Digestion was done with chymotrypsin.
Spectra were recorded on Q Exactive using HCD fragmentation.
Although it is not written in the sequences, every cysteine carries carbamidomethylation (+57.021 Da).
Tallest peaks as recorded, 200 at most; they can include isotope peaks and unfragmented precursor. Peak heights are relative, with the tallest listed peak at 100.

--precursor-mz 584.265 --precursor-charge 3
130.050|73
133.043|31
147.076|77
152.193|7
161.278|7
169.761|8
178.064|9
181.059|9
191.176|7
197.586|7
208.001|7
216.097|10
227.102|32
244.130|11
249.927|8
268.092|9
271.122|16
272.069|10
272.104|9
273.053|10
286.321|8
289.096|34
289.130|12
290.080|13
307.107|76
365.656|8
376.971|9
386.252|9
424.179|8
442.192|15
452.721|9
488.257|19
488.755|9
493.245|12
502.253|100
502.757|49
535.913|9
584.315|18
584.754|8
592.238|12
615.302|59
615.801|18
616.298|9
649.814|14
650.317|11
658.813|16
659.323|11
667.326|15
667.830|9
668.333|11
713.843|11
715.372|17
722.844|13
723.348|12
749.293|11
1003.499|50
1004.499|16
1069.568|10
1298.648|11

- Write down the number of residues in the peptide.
  15 amino acid residues.

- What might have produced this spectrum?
  CKTSDGRVVPESQCQ (0.99)

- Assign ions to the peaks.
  {"147.076": "y1", "307.107": "y2", "289.130": "b2", "592.238": "b5", "452.721": "b8^2+", "1003.499": "b9", "502.253": "b9^2+", "615.302": "b11^2+", "658.813": "b12^2+", "722.844": "b13^2+", "130.050": "y1-NH3", "289.096": "y2-H2O", "290.080": "y2-NH3", "271.122": "b2-H2O", "272.104": "b2-NH3", "493.245": "b9-H2O^2+", "649.814": "b12-H2O^2+", "713.843": "b13-H2O^2+", "133.043": "a1", "216.097": "int(SQ)", "227.102": "int(PE)", "442.192": "int(PESQ)", "502.757": "b9^2+ M+1", "615.801": "b11^2+ M+1", "616.298": "b11^2+ M+2", "650.317": "b12-H2O^2+ M+1", "723.348": "b13^2+ M+1", "1004.499": "b9 M+1"}

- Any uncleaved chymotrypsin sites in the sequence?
  No missed sites.

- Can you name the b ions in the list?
  b2, b5, b8, b9, b11, b12 and b13.

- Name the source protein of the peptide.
  ADAMTS-like protein 2 (Adamtsl2, Q7TSK7), residues 770 to 784.